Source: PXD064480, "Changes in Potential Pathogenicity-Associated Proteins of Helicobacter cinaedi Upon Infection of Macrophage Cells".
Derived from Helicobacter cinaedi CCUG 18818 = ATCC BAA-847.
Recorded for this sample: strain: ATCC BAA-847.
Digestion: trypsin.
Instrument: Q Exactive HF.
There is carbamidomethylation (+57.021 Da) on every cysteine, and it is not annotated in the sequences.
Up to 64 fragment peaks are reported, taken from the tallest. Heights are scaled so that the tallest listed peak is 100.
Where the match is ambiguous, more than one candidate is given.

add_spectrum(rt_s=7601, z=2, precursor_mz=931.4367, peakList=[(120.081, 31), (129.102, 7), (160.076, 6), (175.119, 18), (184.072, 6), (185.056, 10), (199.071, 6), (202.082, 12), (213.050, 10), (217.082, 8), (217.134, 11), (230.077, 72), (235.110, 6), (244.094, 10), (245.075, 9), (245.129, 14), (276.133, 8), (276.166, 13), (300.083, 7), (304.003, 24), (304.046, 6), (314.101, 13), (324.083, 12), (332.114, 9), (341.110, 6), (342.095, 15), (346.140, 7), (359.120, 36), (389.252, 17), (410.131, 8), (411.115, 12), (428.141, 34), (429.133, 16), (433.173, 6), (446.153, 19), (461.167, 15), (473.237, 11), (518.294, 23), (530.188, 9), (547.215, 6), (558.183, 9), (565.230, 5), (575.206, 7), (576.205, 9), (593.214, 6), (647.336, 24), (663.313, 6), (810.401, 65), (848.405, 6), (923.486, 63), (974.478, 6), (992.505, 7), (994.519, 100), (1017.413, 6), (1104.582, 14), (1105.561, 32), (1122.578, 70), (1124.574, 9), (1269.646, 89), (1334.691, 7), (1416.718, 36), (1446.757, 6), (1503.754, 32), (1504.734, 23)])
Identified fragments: 175.119 -> y1; 276.166 -> y2; 389.252 -> y3; 518.294 -> y4; 647.336 -> y5; 810.401 -> y6; 923.486 -> y7; 994.519 -> y8; 1122.578 -> y9; 1269.646 -> y10; 1416.718 -> y11; 1503.754 -> y12; 230.077 -> b2; 359.120 -> b3; 446.153 -> b4; 593.214 -> b5; 1105.561 -> y9-NH3; 213.050 -> b2-NH3; 341.110 -> b3-H2O; 342.095 -> b3-NH3; 428.141 -> b4-H2O; 575.206 -> b5-H2O; 202.082 -> a2; 565.230 -> a5; 199.071 -> int ES-H2O; 217.082 -> int ES; 235.110 -> int SF; 245.075 -> int DE; 276.133 -> int FQ; 120.081 -> imm. F
Best match: NDESFFQALYEEITR - very high, 99%
PTMs: none
Monoisotopic mass: 1860.8530 Da
Backbone bonds with an ion: 13 of 14
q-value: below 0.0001
Source protein: Uncharacterized protein (HCBAA847_1833, A0AAI8MNV2)
Precursor neutral mass: 1860.859 Da
Residues the ladder does not order: N1-D2